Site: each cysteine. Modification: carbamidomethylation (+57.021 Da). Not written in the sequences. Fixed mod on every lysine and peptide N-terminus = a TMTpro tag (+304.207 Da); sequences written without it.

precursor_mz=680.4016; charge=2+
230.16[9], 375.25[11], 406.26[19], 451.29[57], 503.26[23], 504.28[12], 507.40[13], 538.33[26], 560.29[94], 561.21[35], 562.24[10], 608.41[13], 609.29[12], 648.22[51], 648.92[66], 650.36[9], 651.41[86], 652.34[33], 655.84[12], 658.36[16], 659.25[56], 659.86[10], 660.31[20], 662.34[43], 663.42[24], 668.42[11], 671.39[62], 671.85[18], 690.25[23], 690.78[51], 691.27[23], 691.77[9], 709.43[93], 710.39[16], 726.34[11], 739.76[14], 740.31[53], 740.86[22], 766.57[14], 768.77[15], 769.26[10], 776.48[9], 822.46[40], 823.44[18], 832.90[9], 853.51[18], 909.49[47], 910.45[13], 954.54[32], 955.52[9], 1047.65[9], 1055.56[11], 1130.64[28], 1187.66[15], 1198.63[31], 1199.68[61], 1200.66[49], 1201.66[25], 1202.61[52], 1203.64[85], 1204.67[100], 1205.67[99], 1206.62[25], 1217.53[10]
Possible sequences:
1) TTSDLSK (99%)
Modified residues: only the fixed ones | Chemical formula: C46[13C]14H104N10[15N]4O20 | Calculated monoisotopic mass: 1358.7902 Da | Precursor mass error: -1.2 ppm | Share of listed intensity explained: 30% | Bonds covered: 6 of 6 | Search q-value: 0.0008 | Source protein: Lysine-specific demethylase 3A (KDM3A, Q9Y4C1) | Protein's organism: Homo sapiens
Peak labels:
b1	406.26
y1	451.29
b2	507.40
y2	538.33
y3	651.41
y3 M+1	652.34
parent-H2O^2	671.39
b4	709.43
b4 M+1	710.39
y4	766.57
b5	822.46
b5 M+1	823.44
y5	853.51
b6	909.49
b6 M+1	910.45
y6	954.54
y6 M+1	955.52

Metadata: Origin (species): Homo sapiens. Chemical proteomic (activity-based protein profiling) study of bicyclopyrrolidine acrylamide stereoprobes to find proteins they engage stereoselectively in human cancer cells, leading to a TRMT112 ligand that acts only in the METTL5 complex. These runs are fractions of one TMT multiplex from protein-directed ABPP in Ramos cells pretreated with non-alkyne competitors or DMSO and then with stereomatched alkyne probes. Sample conditions: strain: Ramos; material: cells; extract: streptavidin enrichment of probe-labelled proteins (protein-directed ABPP); method: TMT multiplex, MS3, Orbitrap; multiplexed conditions: DMSO or competitors FWG-1A, FWG-1B, FWG-2A, FWG-2B (50 µM, 3 h) followed by alkyne probes FWG-3A, FWG-3B, FWG-4A, FWG-4B (10 µM, 1 h); fraction: 06. Digestion enzyme: trypsin. Peptide fragmentation: CID. Fragment masses are of low resolution, good to about 0.5 m/z.